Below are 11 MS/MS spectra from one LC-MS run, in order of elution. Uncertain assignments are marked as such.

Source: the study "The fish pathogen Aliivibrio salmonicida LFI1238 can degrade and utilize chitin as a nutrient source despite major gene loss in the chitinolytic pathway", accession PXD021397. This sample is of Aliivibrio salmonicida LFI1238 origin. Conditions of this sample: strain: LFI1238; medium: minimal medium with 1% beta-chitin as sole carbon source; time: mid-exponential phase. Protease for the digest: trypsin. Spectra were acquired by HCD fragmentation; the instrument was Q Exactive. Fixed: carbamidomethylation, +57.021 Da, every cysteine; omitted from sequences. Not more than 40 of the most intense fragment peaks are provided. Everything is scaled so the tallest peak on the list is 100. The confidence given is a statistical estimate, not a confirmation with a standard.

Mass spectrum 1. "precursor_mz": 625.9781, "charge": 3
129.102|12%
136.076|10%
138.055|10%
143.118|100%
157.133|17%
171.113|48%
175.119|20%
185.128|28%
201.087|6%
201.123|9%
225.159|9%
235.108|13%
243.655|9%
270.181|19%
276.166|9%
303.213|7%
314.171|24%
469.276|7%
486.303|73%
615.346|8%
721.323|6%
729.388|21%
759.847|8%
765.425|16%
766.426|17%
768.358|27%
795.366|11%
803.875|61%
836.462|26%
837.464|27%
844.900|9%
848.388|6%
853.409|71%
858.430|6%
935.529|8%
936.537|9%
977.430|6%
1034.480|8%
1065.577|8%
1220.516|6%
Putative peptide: GIVAYRDNEENEPLTR (99%)
Molecular formula: C79H126N24O29 | Precursor mass error: +0.1 ppm | Intensity explained: 67%
Annotation:
- immonium Y, 136.076
- a2, 143.118
- b2, 171.113
- y1, 175.119
- internal AY, 235.108
- y4^2, 243.655
- b3, 270.181
- y2, 276.166
- y4-NH3, 469.276
- y4, 486.303
- y5, 615.346
- y6, 729.388
- y12-NH3^2, 759.847
- y12^2, 768.358
- y13-NH3^2, 795.366
- y13^2, 803.875
- y14-NH3^2, 844.900
- y14^2, 853.409
- y7, 858.430
Likely also present: LAEVAGEYLRK, charge 2, m/z 624.85; its peaks: b2 185.128, y2 303.213, b3 314.171, y6 765.425, y7 836.462, y8 935.529

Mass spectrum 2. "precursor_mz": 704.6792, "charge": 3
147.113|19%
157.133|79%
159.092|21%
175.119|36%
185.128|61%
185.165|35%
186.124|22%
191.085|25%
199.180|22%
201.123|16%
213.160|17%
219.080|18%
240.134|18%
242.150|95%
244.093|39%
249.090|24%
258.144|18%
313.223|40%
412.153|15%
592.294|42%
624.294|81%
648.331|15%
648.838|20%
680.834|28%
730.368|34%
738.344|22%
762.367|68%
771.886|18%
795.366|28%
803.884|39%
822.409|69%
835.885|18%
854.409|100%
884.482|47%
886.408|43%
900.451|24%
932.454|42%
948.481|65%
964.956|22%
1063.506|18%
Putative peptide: ALGVTM(ox)YLPEQDRVSM(ox)NR (90%)
Molecular formula: C88H146N26O30S2 | Precursor mass error: +0.9 ppm | Intensity explained: 54%
Annotation:
- a2, 157.133
- y1, 175.119
- b2, 185.128
- internal GVT-H2O, 240.134
- b3, 242.150
- internal GVT, 258.144
- internal TM(ox)Y, 412.153
- y10-CH4SO^2, 592.294
- y10^2, 624.294
- y11-CH4SO^2, 648.838
- y11^2, 680.834
- y12-CH4SO^2, 730.368
- y12^2, 762.367
- y13-CH4SO^2, 803.884
- y13^2, 835.885
- y14-CH4SO^2, 854.409
- y14^2, 886.408

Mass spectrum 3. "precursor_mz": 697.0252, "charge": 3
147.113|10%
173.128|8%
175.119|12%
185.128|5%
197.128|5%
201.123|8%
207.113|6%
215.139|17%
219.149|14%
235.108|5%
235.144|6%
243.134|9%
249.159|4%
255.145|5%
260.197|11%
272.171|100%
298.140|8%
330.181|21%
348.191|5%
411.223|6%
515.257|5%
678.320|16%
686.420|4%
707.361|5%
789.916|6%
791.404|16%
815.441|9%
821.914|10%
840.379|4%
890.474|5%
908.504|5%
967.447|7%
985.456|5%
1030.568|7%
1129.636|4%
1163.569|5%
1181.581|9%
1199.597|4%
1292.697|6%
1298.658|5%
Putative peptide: LSFVGTATAGM(ox)DHVNQALLK (90%)
Molecular formula: C91H149N25O29S | Precursor mass error: -6.5 ppm | Intensity explained: 22%
Annotation:
- y1, 147.113
- a2, 173.128
- b2, 201.123
- y2, 260.197
- b3-H2O, 330.181
- b3, 348.191
- y6, 686.420
- y13^2, 707.361
- y16-CH4SO^2, 789.916
- y16^2, 821.914
Likely also present: ELVEQRDDLTVIYQDPR, charge 3, m/z 697.02; its peaks: y1 175.119, b2 243.134, y2 272.171, y4 515.257, y5 678.320, y6 791.404, y7 890.474, b8 985.456, b10 1199.597, b11 1298.658

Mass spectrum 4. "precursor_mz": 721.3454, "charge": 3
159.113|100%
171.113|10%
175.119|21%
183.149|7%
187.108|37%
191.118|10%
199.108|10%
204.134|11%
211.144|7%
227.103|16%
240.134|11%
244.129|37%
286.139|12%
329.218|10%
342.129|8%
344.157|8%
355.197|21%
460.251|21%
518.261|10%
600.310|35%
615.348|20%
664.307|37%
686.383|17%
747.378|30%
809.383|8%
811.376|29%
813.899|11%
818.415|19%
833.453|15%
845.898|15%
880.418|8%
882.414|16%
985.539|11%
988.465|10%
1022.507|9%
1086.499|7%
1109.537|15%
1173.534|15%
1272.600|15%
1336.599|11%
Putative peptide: SVGIDPEKYSGFAFGM(ox)GVER (99%)
Molecular formula: C96H144N24O31S | Precursor mass error: -0.3 ppm | Intensity explained: 80%
Annotation:
- a2, 159.113
- internal GI, 171.113
- y1, 175.119
- b2, 187.108
- internal PE-CO, 199.108
- internal PE, 227.103
- b3, 244.129
- internal GID, 286.139
- internal DPE, 342.129
- internal PEK, 355.197
- y4, 460.251
- internal PEKY, 518.261
- y6-CH4SO, 600.310
- y6, 664.307
- y7-CH4SO, 747.378
- y7, 811.376
- y15-CH4SO^2, 813.899
- y8-CH4SO, 818.415
- y15^2, 845.898
- y8, 882.414
- y18^2, 988.465
- y10-CH4SO, 1022.507
- y10, 1086.499
- y11-CH4SO, 1109.537
- y11, 1173.534
- y12-CH4SO, 1272.600
- y12, 1336.599

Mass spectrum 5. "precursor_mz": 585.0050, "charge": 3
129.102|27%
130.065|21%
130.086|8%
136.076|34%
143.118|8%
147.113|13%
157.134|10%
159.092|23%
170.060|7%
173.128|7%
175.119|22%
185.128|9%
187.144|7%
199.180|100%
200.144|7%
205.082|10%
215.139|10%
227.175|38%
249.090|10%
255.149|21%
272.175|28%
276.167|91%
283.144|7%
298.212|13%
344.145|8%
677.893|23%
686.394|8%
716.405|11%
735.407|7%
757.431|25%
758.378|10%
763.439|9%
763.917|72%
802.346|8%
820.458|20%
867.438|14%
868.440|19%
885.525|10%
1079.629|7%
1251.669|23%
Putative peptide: LLGDTLLRLPGVNDTR (90%)
Molecular formula: C76H133N23O24 | Precursor mass error: +2.2 ppm | Intensity explained: 50%
Annotation:
- y1, 175.119
- internal TL-CO, 187.144
- a2, 199.180
- internal TL, 215.139
- b2, 227.175
- y2, 276.167
- y12^2, 677.893
- y13^2, 735.407
- y7, 758.378
- y14^2, 763.917
- y15^2, 820.458
Likely also present: LLALIDDLKAQGVNIR, charge 3, m/z 584.68; its peaks: b3 298.212, y6 686.394, y7 757.431, y8 885.525

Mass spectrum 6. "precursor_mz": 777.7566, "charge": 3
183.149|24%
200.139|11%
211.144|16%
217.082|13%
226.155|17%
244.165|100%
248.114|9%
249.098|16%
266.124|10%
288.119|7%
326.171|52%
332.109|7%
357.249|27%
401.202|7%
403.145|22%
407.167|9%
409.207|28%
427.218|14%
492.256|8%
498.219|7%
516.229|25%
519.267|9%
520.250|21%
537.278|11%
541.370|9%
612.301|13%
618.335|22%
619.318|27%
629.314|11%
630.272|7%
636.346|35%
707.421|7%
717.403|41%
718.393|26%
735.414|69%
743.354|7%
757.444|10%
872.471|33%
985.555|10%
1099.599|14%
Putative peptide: QHTGLVVPLDTANIDTDAIIPK (99%)
Molecular formula: C103H171N27O34 | Precursor mass error: -0.1 ppm | Intensity explained: 87%
Annotation:
- internal PL-CO, 183.149
- internal PL, 211.144
- internal DT, 217.082
- y2-H2O, 226.155
- y2, 244.165
- b2-H2O, 248.114
- b2-NH3, 249.098
- b2, 266.124
- internal DTA, 288.119
- internal PLD, 326.171
- internal DTD, 332.109
- y3, 357.249
- internal LDTA, 401.202
- internal DTDA, 403.145
- b4-NH3, 407.167
- internal PLDT, 427.218
- b5-H2O, 519.267
- b5-NH3, 520.250
- b5, 537.278
- y5, 541.370
- internal PLDTAN, 612.301
- b6-H2O, 618.335
- b6-NH3, 619.318
- b6, 636.346
- a7, 707.421
- b7-H2O, 717.403
- b7-NH3, 718.393
- b7, 735.414
- y7, 757.444
- y8, 872.471
- y9, 985.555
- y10, 1099.599

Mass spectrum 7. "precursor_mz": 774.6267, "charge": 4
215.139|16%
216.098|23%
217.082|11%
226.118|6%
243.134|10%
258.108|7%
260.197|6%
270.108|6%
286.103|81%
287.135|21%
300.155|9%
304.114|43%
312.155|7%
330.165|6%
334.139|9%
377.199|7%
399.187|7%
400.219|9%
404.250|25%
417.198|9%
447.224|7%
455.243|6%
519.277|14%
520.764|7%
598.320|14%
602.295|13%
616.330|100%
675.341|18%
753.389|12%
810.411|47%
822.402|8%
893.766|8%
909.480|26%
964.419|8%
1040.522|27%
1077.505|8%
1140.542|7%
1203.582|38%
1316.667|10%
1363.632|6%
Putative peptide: (pyro)-QNYKWISNVSFGDLDMNLSYIYTGKR (45%); alternatively SSELSQALCDNKIDAFIYMVGHPNGSIK picked at isotope +1 (20%)
More than one sequence is compatible with the scan.
Annotation, taking the likeliest candidate:
- b10^2, 602.295
- y20^2, 1140.542
- b10, 1203.582

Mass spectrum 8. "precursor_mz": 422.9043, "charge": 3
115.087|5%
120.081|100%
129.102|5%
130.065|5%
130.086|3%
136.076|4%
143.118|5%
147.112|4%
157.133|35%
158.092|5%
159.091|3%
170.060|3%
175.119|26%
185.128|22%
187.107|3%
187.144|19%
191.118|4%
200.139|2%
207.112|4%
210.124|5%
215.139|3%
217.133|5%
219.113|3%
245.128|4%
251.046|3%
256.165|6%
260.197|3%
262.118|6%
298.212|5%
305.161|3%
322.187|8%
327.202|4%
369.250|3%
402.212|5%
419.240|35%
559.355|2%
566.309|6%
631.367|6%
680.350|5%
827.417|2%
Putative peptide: ALLAAFNFPFR (99%)
Molecular formula: C63H91N15O13 | Precursor mass error: -0.8 ppm | Intensity explained: 77%
Annotation:
- immonium F, 120.081
- a2, 157.133
- y1-NH3, 158.092
- y1, 175.119
- b2, 185.128
- internal AF-CO, 191.118
- y3^2, 210.124
- internal FP-CO, 217.133
- internal AF, 219.113
- internal FP, 245.128
- internal LAA, 256.165
- internal FN, 262.118
- b3, 298.212
- y2-NH3, 305.161
- y2, 322.187
- b4, 369.250
- y3-NH3, 402.212
- y3, 419.240
- y4, 566.309
- y5, 680.350
- y6, 827.417

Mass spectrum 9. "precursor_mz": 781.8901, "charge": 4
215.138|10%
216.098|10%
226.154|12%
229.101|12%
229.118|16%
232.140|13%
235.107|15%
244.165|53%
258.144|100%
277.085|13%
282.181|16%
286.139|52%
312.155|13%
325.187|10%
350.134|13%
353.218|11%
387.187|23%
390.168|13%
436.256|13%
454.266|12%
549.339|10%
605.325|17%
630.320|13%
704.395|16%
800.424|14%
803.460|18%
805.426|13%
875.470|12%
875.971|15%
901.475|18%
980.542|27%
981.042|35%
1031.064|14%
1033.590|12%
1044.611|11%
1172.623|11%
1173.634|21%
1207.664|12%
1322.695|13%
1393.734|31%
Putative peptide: SFDPMIIDTLVEVM(ox)NTEGPTLHTHSVPK (35%); alternatively SFDPM(ox)IIDTLVEVMNTEGPTLHTHSVPK (25%)
Positional isomers that this scan does not fully resolve.
Annotation, taking the likeliest candidate:
- y2-H2O, 226.154
- b2, 235.107
- y2, 244.165
- b3, 350.134
- y7, 805.426
- y11, 1173.634

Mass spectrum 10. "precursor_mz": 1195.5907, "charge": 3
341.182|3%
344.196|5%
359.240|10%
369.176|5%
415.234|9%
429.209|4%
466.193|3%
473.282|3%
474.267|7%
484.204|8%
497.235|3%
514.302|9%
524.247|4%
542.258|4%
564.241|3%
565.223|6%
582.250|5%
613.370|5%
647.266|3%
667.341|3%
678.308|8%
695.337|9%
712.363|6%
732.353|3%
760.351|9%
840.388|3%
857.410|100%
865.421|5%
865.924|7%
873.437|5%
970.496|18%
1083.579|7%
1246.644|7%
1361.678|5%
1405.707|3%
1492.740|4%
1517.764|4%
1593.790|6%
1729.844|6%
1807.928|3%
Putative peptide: EANNLGIPVFAVVDTNSNPDGVDYIIPGNDDAIR (90%)
Molecular formula: C156H242N42O55 | Precursor mass error: +2.0 ppm | Intensity explained: 80%
Annotation:
- internal PVF, 344.196
- y3, 359.240
- internal PDGV, 369.176
- internal PVFA, 415.234
- y8^2, 429.209
- y4, 474.267
- internal PDGVD, 484.204
- internal PVFAV, 514.302
- b5-H2O, 524.247
- b5, 542.258
- b6-NH3, 582.250
- internal PVFAVV, 613.370
- internal PDGVDY, 647.266
- b7-NH3, 695.337
- b7, 712.363
- y8-NH3, 840.388
- y8, 857.410
- y16^2, 865.421
- y16^2+i, 865.924
- y9, 970.496
- y10, 1083.579
- y11, 1246.644
- y12, 1361.678
- y14, 1517.764
- y16, 1729.844

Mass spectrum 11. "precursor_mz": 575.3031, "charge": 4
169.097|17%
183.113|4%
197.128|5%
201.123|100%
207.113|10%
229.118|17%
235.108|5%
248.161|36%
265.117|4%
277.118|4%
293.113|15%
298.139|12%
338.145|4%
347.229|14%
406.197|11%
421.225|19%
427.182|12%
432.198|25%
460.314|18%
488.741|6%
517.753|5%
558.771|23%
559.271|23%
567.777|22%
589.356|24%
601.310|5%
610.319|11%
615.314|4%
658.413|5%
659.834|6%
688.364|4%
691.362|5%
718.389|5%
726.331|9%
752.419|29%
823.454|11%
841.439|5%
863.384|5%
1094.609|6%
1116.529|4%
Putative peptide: DLPAEEVAEHIGTIAYELVTK (90%)
Molecular formula: C103H164N24O35 | Precursor mass error: +1.8 ppm | Intensity explained: 63%
Annotation:
- internal PA, 169.097
- a2, 201.123
- internal AY-CO, 207.113
- b2, 229.118
- internal AY, 235.108
- y2, 248.161
- internal YE-CO, 265.117
- internal YE, 293.113
- internal PAE, 298.139
- internal AEH, 338.145
- y3, 347.229
- internal YEL, 406.197
- internal PAEE, 427.182
- y4, 460.314
- y5, 589.356
- y6, 752.419
- y7, 823.454
- y10, 1094.609